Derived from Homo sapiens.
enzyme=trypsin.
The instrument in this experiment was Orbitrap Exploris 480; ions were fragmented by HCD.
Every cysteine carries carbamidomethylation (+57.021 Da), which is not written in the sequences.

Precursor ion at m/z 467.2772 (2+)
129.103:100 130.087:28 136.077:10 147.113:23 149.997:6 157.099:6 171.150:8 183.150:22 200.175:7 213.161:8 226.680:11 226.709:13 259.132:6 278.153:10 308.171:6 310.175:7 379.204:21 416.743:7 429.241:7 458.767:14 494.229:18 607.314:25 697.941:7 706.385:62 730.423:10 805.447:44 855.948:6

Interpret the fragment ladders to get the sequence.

Charge 2+ and m/z 467.2772 put the neutral mass of the precursor at 932.540 Da.

The y ladder begins at 19.018 (water plus a proton) and is read from the C-terminus:
y1 147.113: +128.095 = K
y2 278.153: +131.040 = M
y3 379.204: +101.051 = T
y4 494.229: +115.025 = D
y5 607.314: +113.085 = L/I
y6 706.385: +99.071 = V
y7 805.447: +99.062 = V
Beyond the last y ion, up to the whole peptide (MH+): 128.10 = K

The spectrum matches KVVLDTMK, whose calculated mass is 932.536 Da. Telling L from I takes more than these masses.

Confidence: high
Assigned peaks: 129.103 -> y1-H2O+; 130.087 -> y1-NH3+; 147.113 -> y1+; 200.175 -> a2+; 213.161 -> int VL; 278.153 -> y2+; 379.204 -> y3+; 458.767 -> parent-NH3++; 494.229 -> y4+; 607.314 -> y5+; 706.385 -> y6+; 805.447 -> y7+